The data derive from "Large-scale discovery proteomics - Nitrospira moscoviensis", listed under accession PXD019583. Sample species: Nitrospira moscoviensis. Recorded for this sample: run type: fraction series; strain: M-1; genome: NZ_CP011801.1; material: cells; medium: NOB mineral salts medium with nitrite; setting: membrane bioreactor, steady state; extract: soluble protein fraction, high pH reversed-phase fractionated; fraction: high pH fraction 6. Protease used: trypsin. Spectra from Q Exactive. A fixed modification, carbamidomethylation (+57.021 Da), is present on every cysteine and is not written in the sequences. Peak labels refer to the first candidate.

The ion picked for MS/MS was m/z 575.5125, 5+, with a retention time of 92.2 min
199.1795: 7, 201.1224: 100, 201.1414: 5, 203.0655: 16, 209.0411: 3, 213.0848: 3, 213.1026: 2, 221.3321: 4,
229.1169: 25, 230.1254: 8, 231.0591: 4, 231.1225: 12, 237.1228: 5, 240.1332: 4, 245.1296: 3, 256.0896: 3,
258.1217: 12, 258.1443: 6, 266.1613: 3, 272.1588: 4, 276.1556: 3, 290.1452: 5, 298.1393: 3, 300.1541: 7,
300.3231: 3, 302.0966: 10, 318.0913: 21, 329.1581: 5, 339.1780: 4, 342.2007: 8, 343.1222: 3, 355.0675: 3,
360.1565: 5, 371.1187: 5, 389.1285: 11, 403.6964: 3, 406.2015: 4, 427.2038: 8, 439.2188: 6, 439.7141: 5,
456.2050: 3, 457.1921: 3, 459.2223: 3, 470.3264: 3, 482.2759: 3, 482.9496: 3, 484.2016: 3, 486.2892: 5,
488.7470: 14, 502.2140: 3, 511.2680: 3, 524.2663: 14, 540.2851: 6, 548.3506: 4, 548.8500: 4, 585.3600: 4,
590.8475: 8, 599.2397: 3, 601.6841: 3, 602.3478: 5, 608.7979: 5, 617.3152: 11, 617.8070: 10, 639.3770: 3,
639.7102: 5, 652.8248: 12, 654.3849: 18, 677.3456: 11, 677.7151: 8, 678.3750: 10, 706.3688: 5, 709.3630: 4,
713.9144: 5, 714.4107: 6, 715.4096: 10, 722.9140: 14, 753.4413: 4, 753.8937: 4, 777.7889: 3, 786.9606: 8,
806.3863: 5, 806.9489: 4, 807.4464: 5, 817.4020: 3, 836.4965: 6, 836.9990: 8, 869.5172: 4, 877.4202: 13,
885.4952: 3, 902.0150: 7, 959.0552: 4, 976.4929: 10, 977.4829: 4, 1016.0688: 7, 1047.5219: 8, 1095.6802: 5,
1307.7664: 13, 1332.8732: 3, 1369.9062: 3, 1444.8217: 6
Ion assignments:
y2: 276.16
y5: 585.36
y7: 869.52
y9: 1095.68
y9++: 548.35
y11: 1307.77
y11++: 654.38
y12: 1444.82
y12++: 722.91
y12+++: 482.28
y13++: 786.96
y14++: 836.50
y15++: 902.02
y15+++: 601.68
y16+++: 639.38
y17++: 1016.07
y17+++: 677.72
y18+++: 715.41
b2: 229.12
y2-H2O: 258.14
y12-H2O++: 713.91
b3-H2O: 298.14
a2: 201.12
internal DAL: 300.15
internal DDA: 302.10
internal SDD: 318.09
internal LLD: 342.20
internal DLM: 360.16
internal SDDA: 389.13
internal DLMV: 459.22
y9++ 13C: 548.85
y16+++ 13C: 639.71
y12-H2O++ 13C: 714.41
y14++ 13C: 837.00
Likeliest peptide: DLSDDALLDLMVKHPDLIQRPIVEK
Confidence: 0.98
Precursor mass error: -3.7 ppm; Bond coverage: 13 of 24; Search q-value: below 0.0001; From protein: Arsenate reductase (arsC, A0A0K2GC24); Residues: 75-99; Observed mass: 2872.526 Da